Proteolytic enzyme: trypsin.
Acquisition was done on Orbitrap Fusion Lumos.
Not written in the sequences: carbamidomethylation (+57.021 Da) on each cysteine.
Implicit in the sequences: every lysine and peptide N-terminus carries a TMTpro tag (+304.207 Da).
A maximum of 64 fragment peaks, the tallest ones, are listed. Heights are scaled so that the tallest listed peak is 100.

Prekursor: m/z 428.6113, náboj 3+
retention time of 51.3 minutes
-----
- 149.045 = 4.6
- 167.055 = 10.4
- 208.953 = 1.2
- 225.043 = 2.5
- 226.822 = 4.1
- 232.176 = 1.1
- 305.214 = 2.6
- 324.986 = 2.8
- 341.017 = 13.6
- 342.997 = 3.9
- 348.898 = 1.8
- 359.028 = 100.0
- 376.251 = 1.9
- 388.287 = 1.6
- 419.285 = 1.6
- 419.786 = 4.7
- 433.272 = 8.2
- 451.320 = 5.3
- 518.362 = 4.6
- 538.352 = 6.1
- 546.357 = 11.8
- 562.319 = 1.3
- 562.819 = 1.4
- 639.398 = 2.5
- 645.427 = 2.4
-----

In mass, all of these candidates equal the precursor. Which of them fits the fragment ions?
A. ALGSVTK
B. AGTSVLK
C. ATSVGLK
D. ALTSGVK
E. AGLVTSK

E; AGLVTSK. Matched b and y ions per candidate: 3 for A, 3 for B, 2 for C, 2 for D and 7 for E.

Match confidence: 99%
Peaks accounted for: cleaved tag 305.214, b1 376.251, b2 433.272, y1 451.320, a3 518.362, y2 538.352, b3 546.357, y3 639.398, b4 645.427